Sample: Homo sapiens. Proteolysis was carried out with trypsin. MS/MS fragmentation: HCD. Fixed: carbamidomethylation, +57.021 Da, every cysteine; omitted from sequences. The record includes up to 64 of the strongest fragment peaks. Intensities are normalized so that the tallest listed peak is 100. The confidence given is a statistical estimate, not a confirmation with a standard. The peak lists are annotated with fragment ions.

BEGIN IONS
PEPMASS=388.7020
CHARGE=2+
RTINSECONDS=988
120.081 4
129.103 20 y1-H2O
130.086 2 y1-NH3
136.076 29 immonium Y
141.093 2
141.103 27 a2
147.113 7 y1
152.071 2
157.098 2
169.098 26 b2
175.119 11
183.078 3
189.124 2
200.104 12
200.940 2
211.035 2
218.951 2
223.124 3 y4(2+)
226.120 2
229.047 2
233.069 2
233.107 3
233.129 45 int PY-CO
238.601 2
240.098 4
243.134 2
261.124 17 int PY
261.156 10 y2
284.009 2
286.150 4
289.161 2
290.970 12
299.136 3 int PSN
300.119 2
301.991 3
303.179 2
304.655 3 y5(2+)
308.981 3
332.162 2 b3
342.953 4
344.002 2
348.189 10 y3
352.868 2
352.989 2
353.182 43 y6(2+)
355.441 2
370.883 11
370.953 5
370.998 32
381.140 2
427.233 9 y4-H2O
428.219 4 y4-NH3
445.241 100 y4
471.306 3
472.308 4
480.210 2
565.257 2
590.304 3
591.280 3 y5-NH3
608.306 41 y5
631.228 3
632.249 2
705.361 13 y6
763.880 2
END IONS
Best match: APYPSNK
Match probability: 99%
Monoisotopic mass: 775.3865 Da
Error: +3.9 ppm
Explained intensity: 71%
Bonds covered: 6 of 6
Protein match: Villin-like protein (VILL, O15195)
Residues: 595-601
Measured neutral mass: 775.389 Da